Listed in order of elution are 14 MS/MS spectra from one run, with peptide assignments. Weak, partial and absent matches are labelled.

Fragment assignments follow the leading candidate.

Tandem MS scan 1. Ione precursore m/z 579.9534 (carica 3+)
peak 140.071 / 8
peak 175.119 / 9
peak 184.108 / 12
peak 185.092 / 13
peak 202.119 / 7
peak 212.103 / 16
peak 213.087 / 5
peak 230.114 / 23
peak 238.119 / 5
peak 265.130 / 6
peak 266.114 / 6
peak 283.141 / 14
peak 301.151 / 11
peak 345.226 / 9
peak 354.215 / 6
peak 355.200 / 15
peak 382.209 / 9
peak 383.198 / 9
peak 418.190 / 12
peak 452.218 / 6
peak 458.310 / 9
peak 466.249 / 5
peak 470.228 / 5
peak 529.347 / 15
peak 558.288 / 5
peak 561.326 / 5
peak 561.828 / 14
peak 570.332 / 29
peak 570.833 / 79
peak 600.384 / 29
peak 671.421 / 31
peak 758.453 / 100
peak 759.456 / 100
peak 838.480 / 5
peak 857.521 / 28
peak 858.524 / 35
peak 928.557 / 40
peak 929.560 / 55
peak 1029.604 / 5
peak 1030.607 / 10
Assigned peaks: 175.119 is y1 +R; 418.190 is b6^2+; 838.480 is y7-64; 558.288 is parent-64^3+
What it could be:
1. RREDYDPLQELM[Oxidation]R isolated at M+1 - 30%
2. another sequence or form - 70%

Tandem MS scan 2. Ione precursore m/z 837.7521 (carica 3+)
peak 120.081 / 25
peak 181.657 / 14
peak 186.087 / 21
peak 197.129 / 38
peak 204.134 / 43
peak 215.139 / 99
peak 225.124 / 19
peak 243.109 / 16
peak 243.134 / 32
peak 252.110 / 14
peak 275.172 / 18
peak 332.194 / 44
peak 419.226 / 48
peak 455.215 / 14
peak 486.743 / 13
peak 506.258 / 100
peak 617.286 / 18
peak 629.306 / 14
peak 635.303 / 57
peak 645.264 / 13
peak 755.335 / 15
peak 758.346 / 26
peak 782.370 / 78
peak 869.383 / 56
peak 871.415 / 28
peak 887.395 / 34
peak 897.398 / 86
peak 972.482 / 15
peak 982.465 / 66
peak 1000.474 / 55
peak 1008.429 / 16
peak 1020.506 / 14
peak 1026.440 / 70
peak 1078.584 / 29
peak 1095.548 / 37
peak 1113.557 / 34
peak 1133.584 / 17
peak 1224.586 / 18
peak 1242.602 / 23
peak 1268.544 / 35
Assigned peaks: none
What it could be: unidentified

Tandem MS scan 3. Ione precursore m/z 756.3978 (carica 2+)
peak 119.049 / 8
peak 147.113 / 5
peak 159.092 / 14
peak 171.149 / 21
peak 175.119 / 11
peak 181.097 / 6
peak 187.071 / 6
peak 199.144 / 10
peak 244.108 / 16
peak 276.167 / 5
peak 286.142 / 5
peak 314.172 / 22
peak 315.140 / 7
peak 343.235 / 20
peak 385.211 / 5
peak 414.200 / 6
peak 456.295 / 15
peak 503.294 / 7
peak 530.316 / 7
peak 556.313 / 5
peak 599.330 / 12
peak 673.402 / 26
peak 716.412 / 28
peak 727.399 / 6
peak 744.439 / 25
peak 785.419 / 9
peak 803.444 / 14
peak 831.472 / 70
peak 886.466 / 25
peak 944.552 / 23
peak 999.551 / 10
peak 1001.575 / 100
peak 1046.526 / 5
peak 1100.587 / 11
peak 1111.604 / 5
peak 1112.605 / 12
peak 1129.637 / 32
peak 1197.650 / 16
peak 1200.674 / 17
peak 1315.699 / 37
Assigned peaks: 147.113 is y1 +K; 785.419 is y8; 886.466 is y9 +T; 999.551 is y10 +I; 1100.587 is y11 +T; 1197.650 is y12 +P; 599.330 is y12^2+; 244.108 is b2 +WG; 315.140 is b3 +A; 159.092 is immonium W
What it could be:
1. WGAPTITND[Dehydrated]GVSIAK - 50%
2. WGAPTITNDGVS[Dehydrated]IAK - 30%
3. another sequence or form - 20%
Too few site-determining ions to place the modification firmly.

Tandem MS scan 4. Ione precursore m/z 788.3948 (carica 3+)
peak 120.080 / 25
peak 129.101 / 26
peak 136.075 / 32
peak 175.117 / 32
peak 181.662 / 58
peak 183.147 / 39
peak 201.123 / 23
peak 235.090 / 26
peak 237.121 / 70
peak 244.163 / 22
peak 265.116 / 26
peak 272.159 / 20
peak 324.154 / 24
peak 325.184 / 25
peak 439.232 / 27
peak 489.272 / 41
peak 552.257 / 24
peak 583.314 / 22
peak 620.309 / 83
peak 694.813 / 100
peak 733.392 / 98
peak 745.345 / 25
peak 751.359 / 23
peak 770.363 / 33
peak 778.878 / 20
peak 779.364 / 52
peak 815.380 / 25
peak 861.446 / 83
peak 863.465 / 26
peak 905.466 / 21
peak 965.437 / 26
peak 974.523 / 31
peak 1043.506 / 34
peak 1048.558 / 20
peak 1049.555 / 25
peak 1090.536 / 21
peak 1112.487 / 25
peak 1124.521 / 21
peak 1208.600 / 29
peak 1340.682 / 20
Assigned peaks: 175.117 is y1 +R; 489.272 is y4 +SQV; 620.309 is y5 +M; 733.392 is y6 +I; 861.446 is y7 +Q; 974.523 is y8 +I; 265.116 is b2 +TY; 552.257 is b9^2+; 694.813 is b12^2+ +GLD; 751.359 is b13^2+ +I; 815.380 is b14^2+ +Q; 237.121 is a2; 136.075 is immonium Y
What it could be:
1. TYLKDHDTEGLDIQIMSQVR isolated at M+1 - 90%
PTMs: none
Calculated monoisotopic mass: 2361.1635 Da
Matched intensity: 48%
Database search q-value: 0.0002

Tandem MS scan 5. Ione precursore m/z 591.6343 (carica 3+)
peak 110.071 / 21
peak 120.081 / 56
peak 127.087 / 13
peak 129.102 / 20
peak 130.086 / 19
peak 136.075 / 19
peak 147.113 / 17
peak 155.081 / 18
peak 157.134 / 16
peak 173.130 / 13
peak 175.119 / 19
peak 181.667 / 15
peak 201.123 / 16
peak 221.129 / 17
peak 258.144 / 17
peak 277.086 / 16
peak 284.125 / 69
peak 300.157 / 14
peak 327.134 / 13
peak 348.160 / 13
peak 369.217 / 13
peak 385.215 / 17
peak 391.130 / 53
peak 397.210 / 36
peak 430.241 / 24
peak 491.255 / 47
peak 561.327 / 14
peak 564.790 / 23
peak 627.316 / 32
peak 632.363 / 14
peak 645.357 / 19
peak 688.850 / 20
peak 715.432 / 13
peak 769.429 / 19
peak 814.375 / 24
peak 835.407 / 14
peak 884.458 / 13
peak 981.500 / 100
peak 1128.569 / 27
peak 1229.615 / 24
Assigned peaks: 147.113 is y1 +K; 561.327 is y5; 632.363 is y6 +A; 769.429 is y7 +H; 385.215 is y7^2+; 884.458 is y8 +D; 981.500 is y9 +P; 491.255 is y9^2+; 1128.569 is y10 +F; 564.790 is y10^2+; 1229.615 is y11 +T; 688.850 is y12^2+ +F; 155.081 is b2 +PG; 284.125 is b3 +E; 397.210 is b4 +L; 129.102 is y1-18; 130.086 is y1-17; 258.144 is y2-18; 627.316 is b6-18; 127.087 is a2; 369.217 is a4; 300.157 is int GEL; 110.071 is immonium H; 120.081 is immonium F
What it could be:
1. PGELFTFPDHAATLEK - 99%
PTMs: none
Calculated monoisotopic mass: 1771.8781 Da
Matched intensity: 69%
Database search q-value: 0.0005

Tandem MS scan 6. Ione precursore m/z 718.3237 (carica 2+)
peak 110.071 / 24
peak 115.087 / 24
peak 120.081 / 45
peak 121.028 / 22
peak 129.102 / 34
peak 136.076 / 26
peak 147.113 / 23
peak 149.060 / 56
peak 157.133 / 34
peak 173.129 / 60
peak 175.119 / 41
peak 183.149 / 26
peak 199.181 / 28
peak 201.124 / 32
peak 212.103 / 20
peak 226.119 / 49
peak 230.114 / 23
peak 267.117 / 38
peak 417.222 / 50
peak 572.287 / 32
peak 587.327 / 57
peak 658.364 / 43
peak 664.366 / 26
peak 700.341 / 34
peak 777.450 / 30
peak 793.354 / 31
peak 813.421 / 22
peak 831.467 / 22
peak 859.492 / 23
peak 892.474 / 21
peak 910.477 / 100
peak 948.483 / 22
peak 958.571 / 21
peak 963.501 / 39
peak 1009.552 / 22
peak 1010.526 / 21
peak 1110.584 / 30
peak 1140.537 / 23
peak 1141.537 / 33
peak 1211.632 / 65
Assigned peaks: 175.119 is y1 +R; 572.287 is y4 +FYS; 700.341 is y5 +Q; 813.421 is y6 +L; 910.477 is y7 +P; 1140.537 is y9 +DD; 892.474 is y7-18; 267.117 is a2; 120.081 is immonium F; 136.076 is immonium Y; 1141.537 is y9 isotope
What it could be:
1. M[Oxidation]FDDPLQFYSR isolated at M+1 - 99%
PTMs: oxidation on M1
Calculated monoisotopic mass: 1433.6286 Da
Matched intensity: 30%
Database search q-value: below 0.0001

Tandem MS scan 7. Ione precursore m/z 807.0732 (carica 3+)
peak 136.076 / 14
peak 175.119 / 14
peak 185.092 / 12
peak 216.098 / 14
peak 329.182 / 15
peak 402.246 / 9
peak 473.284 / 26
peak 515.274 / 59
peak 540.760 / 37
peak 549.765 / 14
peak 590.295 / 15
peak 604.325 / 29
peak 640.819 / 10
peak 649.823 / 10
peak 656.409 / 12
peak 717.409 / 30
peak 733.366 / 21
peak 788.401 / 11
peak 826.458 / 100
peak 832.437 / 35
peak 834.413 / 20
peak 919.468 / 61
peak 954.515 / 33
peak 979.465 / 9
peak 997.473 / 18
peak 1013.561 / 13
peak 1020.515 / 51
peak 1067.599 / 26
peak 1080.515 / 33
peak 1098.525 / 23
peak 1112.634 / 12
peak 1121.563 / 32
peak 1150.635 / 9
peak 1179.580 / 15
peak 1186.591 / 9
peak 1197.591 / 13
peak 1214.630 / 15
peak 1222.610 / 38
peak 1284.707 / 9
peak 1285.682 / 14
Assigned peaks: 175.119 is y1 +R; 402.246 is y3 +NI; 473.284 is y4 +A; 604.325 is y5 +M; 717.409 is y6 +L; 832.437 is y7 +D; 919.468 is y8 +S; 1020.515 is y9 +T; 1121.563 is y10 +T; 1222.610 is y11 +T; 733.366 is b7; 834.413 is b8 +T; 997.473 is b9 +Y; 1098.525 is b10 +T; 549.765 is b10^2+; 1197.591 is b11 +V; 649.823 is b12^2+ +T; 979.465 is b9-18; 1080.515 is b10-18; 540.760 is b10-18^2+; 1179.580 is b11-18; 590.295 is b11-18^2+; 640.819 is b12-18^2+; 185.092 is a2; 329.182 is int QVT; 136.076 is immonium Y
What it could be:
1. DPVGHQVTYTVTTTSDLMANIR - 99%
PTMs: none
Calculated monoisotopic mass: 2418.1849 Da
Matched intensity: 64%
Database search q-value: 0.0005
Cleavage: one end was not made by the enzyme

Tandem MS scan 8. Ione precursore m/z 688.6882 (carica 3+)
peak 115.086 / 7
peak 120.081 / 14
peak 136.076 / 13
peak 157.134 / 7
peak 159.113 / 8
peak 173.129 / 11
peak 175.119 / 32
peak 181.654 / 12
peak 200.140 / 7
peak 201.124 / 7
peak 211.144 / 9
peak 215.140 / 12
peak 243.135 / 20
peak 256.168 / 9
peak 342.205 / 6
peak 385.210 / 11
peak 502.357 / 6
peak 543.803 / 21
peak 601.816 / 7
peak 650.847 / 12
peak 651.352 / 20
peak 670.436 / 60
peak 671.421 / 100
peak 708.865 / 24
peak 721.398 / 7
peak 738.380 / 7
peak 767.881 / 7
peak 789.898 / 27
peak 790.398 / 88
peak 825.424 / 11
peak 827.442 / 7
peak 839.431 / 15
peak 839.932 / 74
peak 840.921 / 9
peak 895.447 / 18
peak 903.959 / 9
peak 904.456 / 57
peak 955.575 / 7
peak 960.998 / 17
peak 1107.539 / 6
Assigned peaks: 175.119 is y1 +R; 543.803 is y9^2+; 650.847 is y11^2+ +VD; 789.898 is y13^2+ +YD; 839.431 is y14^2+ +V; 903.959 is y15^2+ +E; 256.168 is b3 +AAL; 385.210 is b4 +E; 827.442 is y7-17; 895.447 is y15-17^2+; 115.086 is a2; 342.205 is int LEV; 136.076 is immonium Y; 651.352 is y11^2+ isotope; 790.398 is y13^2+ isotope; 839.932 is y14^2+ isotope; 904.456 is y15^2+ isotope
What it could be:
1. AALEVYDVDELGLDRLDR isolated at M+2 - 90%
PTMs: none
Calculated monoisotopic mass: 2061.0378 Da
Matched intensity: 53%
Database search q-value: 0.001

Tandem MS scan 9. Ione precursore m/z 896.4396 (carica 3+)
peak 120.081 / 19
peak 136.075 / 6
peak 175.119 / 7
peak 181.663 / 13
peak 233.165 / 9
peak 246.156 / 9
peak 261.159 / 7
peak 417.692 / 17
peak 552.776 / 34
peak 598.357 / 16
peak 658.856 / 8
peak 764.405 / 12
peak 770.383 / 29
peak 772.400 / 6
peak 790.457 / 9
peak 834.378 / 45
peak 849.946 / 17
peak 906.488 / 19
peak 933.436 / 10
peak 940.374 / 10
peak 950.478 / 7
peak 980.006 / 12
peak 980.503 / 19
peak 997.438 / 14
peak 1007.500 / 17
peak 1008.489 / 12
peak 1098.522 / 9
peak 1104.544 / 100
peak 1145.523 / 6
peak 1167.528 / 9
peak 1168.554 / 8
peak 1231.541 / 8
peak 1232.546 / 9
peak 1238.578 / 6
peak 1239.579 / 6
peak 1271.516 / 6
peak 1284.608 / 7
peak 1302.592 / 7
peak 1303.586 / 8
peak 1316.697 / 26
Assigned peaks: 1098.522 is y10; 1284.608 is y11 +W; 120.081 is immonium F
What it could be:
1. VFAGTDAC[Carbamidomethyl]VTPVLAWSEAANNDHLK isolated at M+1 - 60%
2. another sequence or form - 40%

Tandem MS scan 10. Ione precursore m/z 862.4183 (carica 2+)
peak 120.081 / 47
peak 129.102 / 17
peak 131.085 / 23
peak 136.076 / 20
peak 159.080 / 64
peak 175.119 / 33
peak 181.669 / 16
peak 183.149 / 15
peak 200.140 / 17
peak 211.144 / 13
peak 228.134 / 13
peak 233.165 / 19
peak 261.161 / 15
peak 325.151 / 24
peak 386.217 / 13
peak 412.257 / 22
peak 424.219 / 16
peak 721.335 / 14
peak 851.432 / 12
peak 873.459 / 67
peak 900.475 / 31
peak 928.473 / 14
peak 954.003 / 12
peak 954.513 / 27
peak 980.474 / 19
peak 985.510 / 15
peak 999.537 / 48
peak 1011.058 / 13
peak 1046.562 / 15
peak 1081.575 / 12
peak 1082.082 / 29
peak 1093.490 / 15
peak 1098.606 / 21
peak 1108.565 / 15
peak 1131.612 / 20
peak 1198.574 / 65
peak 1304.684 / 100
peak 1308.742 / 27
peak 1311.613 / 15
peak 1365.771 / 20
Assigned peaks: 175.119 is y1 +R; 1093.490 is y9; 1311.613 is y11 +AF; 120.081 is immonium F
What it could be:
1. VELAAFNAAVTDW[Dioxidation]ER - 25%
2. another sequence or form - 75%

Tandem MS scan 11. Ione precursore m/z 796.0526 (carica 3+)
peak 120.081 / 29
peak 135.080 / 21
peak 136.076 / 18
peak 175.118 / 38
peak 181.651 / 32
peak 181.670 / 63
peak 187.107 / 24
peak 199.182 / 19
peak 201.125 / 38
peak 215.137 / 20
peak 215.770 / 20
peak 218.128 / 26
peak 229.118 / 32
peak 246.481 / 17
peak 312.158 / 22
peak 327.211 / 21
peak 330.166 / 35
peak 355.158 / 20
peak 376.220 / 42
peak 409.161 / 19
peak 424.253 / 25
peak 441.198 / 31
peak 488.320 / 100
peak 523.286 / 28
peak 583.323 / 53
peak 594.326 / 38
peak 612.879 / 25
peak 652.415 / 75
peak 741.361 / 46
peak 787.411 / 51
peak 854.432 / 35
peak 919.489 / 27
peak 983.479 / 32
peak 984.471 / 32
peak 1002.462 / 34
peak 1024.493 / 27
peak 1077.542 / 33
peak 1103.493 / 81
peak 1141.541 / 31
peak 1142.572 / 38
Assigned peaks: 376.220 is y3 +TQK; 523.286 is y4 +F; 594.326 is y5 +A; 741.361 is y6 +M[Oxidation]; 854.432 is y7 +L; 983.479 is y8 +E; 1141.541 is y10 +SA; 187.107 is b2 +VS; 1002.462 is b9; 919.489 is y8-64; 984.471 is b9-18; 330.166 is int SEL; 120.081 is immonium F
What it could be:
1. VSELEDLTDLESAELM[Oxidation]AFTQK isolated at M+1 - 90%
PTMs: oxidation on M16
Calculated monoisotopic mass: 2384.1305 Da
Matched intensity: 31%
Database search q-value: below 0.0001

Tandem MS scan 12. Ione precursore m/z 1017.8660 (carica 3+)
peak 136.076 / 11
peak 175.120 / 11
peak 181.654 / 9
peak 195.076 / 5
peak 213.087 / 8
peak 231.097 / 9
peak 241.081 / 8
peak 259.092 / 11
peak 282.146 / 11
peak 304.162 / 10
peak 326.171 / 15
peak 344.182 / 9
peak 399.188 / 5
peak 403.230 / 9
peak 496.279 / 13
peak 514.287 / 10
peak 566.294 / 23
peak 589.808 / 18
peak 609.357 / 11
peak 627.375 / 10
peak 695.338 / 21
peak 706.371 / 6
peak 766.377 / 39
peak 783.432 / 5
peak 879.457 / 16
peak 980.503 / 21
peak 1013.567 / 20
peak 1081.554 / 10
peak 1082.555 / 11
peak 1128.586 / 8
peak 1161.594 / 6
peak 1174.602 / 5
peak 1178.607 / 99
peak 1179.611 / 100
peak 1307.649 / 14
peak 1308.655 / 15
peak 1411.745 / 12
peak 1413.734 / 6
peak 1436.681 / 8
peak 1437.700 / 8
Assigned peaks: 175.120 is y1 +R; 1013.567 is y9; 1128.586 is y10 +D; 1411.745 is y13 +PSV; 706.371 is y13^2+
What it could be:
1. VVEEPPPSTVFLLC[Carbamidomethyl]APSVDPEDIAVTLR isolated at M+1 - 60%
2. another sequence or form - 40%

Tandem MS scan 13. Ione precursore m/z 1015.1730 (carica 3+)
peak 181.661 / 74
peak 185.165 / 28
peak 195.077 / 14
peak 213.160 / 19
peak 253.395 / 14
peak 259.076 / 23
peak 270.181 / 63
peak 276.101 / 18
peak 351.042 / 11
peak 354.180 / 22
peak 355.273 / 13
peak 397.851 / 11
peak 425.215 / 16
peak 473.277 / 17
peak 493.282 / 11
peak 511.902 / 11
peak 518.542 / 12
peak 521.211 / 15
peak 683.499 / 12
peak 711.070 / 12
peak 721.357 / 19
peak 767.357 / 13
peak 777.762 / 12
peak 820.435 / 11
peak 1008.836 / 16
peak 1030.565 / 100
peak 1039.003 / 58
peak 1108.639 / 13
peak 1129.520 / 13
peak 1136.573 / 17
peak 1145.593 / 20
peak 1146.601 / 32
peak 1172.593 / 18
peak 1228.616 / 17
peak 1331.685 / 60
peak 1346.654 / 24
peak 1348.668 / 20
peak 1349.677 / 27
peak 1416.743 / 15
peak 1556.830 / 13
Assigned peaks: 721.357 is y7; 820.435 is y8 +V; 1030.565 is y10 +PL; 1145.593 is y11 +D; 1136.573 is y21^2+; 1348.668 is y25^2+; 276.101 is b2 +QM[Oxidation]; 259.076 is b2-17; 767.357 is b14-17^2+; 1008.836 is parent-18^3+; 425.215 is int APQQ; 1146.601 is y11 isotope
What it could be:
1. QM[Oxidation]APQQAIEASLHEFTVDPLVFAADAAR isolated at M+1 - 90%
PTMs: oxidation on M2
Calculated monoisotopic mass: 3041.4917 Da
Matched intensity: 33%
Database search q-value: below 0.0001

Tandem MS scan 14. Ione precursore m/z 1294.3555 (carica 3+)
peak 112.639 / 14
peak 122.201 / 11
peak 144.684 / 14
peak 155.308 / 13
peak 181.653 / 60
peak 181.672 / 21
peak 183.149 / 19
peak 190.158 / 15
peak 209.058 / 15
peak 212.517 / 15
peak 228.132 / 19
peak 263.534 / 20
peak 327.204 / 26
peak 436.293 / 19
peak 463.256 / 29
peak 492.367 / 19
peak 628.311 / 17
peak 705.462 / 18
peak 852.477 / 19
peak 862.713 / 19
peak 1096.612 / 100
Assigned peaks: 1096.612 is y12; 228.132 is b2 +VQ; 327.204 is b3 +V; 852.477 is b8; 463.256 is y10-17^2+; 628.311 is int PGYPNV
What it could be:
1. VQVLPDLSIPGYPNVFVVGDM[Oxidation]AAVEGVPGVAQGAIQGAK isolated at M+2 - 55%
2. another sequence or form - 45%

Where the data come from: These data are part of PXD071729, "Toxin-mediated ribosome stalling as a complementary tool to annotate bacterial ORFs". The sample material stems from Mycobacterium tuberculosis H37Rv. Proteins were cut into peptides with trypsin. Mass spectrometer: Orbitrap Eclipse.